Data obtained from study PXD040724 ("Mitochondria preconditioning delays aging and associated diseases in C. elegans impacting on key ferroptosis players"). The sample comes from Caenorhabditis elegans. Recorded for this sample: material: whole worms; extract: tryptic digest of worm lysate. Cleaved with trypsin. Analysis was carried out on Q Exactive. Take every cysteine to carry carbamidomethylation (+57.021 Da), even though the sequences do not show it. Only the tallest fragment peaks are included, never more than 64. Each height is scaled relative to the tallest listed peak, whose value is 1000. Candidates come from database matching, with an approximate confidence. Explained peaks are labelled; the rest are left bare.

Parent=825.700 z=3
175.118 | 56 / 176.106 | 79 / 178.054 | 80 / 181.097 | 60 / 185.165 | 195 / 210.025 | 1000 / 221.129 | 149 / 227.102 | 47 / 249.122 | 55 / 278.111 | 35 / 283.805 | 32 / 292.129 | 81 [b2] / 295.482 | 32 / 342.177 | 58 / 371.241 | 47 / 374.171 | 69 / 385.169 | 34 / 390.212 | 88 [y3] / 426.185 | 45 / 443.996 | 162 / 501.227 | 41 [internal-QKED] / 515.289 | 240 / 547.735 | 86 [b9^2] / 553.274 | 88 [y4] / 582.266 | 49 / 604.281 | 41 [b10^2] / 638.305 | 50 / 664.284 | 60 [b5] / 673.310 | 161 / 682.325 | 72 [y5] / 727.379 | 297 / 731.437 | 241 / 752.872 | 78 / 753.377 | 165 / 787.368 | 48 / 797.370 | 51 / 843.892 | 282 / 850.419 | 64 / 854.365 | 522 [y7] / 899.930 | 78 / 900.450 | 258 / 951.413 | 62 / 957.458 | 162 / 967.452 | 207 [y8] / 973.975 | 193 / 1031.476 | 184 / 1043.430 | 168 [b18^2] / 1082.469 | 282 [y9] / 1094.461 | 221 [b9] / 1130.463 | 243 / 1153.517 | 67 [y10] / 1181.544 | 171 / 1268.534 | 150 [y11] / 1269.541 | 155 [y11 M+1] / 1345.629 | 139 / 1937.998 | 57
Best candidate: YQKEDSLDDLDADLGDEYGWK
Certainty: confident
Alternatives: n/a
PTMs: none | Formula: C108H155N25O42 | Monoisotopic mass: 2474.0761 Da | Taxon: Caenorhabditis elegans | Stretches of unproven order: Y1-Q2, K3-D5, S6-D9, G15-D16, G19-K21